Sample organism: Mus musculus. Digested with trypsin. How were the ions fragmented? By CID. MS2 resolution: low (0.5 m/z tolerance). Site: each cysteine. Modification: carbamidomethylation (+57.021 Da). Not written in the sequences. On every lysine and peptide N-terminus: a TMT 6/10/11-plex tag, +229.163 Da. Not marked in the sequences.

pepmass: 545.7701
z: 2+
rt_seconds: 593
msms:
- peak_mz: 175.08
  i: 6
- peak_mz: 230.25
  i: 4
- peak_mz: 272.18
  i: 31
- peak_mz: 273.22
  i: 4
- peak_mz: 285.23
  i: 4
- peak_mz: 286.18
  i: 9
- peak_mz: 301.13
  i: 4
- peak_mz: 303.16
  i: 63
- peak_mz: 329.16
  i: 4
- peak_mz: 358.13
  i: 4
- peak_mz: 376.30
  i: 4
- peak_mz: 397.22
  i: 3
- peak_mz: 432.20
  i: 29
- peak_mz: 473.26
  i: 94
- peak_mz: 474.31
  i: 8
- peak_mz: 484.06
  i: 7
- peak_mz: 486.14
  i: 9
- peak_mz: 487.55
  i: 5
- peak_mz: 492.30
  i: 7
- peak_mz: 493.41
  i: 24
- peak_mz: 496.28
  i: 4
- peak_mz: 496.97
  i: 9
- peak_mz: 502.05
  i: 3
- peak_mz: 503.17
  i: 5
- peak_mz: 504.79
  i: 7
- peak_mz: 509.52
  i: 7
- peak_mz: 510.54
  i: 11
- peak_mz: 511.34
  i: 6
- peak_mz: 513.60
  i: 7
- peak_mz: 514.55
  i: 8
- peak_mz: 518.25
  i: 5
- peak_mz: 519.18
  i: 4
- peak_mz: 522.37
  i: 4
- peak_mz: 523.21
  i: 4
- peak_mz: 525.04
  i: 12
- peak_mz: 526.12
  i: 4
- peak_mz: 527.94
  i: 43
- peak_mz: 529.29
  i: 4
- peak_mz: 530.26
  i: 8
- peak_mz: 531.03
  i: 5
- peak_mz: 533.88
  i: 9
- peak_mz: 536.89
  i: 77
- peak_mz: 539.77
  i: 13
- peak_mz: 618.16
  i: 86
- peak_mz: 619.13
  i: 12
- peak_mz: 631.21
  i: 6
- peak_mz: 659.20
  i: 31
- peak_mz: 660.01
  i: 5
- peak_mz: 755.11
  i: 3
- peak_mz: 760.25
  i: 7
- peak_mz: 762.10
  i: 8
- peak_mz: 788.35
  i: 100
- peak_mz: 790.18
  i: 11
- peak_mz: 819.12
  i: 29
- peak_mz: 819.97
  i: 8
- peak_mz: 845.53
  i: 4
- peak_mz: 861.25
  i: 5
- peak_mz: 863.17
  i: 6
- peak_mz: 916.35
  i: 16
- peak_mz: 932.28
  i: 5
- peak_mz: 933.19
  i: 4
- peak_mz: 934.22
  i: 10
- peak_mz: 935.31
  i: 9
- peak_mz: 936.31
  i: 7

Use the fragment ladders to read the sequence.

The precursor m/z of 545.7701 at charge 2+ translates to a neutral mass of 1089.526 Da.

Take water plus a proton (19.018) as the start and read the y series from the C-terminus:
y1 175.08: +156.06 = R
y2 303.16: +128.08 = Q
y3 432.20: +129.04 = E
y ion 618.16: +185.96 = a gap, perhaps W, or A + D, or E + G, or S + V
y ion 790.18: +172.02 = a gap, perhaps A + T, or D + G
Step from the last y ion to MH+: 300.35 = A with the terminal +229.16

b series, read from the N-terminus, beginning at a proton (1.007):
b1 301.13: +300.12 = A with the terminal +229.16
b3 473.26: +172.13 = a gap, perhaps A + T, or D + G
b4 530.26: +57.00 = G
b5 659.20: +128.94 = E
b6 788.35: +129.15 = E
b7 916.35: +128.00 = Q
Spacing between the final b ion and MH+ minus water: 156.17 = R

What the steps support is A[172.13 Da]GEEQR; they leave the rest open.

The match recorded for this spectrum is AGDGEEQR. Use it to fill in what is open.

172.13 Da is GD, whose residues add up to 172.048.
The peptide's calculated mass is 1089.525 Da.

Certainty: 99%
Explained peaks: b6+ = 788.35 | b3+ = 473.26 | y5+ = 618.16 | parent-H2O++ = 536.89 | y2+ = 303.16 | b5+ = 659.20 | y4-H2O++ = 272.18 | y3+ = 432.20 | b7+ = 916.35 | y5+ isotope = 619.13 | y7+ = 790.18 | y2-NH3+ = 286.18 | b4+ = 530.26 | b3+ isotope = 474.31 | y1+ = 175.08 | b5+ isotope = 660.01 | b1+ = 301.13 | y2-H2O+ = 285.23